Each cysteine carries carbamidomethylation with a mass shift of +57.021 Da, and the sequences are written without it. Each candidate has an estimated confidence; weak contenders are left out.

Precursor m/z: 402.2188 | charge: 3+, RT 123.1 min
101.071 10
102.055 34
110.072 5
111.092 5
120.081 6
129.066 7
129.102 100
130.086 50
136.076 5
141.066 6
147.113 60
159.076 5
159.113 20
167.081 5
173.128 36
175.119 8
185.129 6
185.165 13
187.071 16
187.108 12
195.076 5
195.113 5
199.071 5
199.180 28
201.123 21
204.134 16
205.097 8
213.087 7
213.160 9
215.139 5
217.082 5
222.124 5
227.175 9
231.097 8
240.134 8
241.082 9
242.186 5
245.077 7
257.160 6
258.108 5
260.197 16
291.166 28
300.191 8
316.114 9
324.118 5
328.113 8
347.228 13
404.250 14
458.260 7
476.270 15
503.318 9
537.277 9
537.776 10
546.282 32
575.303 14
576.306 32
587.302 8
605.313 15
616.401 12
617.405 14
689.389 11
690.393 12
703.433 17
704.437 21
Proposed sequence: IKQETEESIK, probability 0.99
Calculated mass: 1203.6347 Da; Matched intensity: 42%; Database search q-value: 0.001; Order taken from the database: Q3-T5
Matched peaks:
- y1-H2O, 129.102
- y1, 147.113
- y1-NH3, 130.086
- E immonium, 102.055
- y9²⁺, 546.282
- y2, 260.197
- y4, 476.270
- y5, 605.313
- y3, 347.228
- Q immonium, 101.071
- y9-H2O²⁺ isotope, 537.776
- y9-H2O²⁺, 537.277
- y5-H2O, 587.302
- y4-H2O, 458.260
- b2, 242.186

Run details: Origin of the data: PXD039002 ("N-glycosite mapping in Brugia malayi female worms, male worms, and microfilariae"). Biological source: Brugia malayi. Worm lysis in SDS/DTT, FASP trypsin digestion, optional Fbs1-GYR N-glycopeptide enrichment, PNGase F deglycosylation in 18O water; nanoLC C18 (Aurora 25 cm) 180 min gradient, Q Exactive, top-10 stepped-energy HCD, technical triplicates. Experimental condition: material: whole worms; time: adult male; treatment: PNGase F deglycosylation in 18O water; extract: total tryptic peptides (no enrichment). Digestion protease: trypsin. For these measurements the instrument was Q Exactive.